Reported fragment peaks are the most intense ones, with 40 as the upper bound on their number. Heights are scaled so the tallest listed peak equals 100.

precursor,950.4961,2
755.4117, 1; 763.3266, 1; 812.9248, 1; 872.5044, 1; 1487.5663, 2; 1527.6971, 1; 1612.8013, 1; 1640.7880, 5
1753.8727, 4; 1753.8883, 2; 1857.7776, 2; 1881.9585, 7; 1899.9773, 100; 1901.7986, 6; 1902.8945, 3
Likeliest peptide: FQDLSGDHKFTHNLIK
Confidence: probable
Competing matches: none close
Elemental formula: C86H130N24O25
Calculated mass: 1898.9639 Da
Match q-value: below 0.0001
Protein match: Uncharacterized protein (D1632_17755, A0A3M7L9B2)
Stretches of unproven order: F1-Q2, L4-D7, H8-K9, F10-N13
Fragment ions:
prec 1899.9773
b14 1640.7880
b15 1753.8727
y7 872.5044
b7 763.3266
b13 1527.6971
y14++ 812.9248
y13++ 755.4117

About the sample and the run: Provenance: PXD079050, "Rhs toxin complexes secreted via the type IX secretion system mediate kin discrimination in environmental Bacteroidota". Species of origin: Chryseobacterium nematophagum. Recorded for this sample: material: culture supernatant (secreted proteins); time: overnight culture; extract: TCA precipitation. Digestion enzyme: trypsin. Instrument of acquisition: timsTOF HT.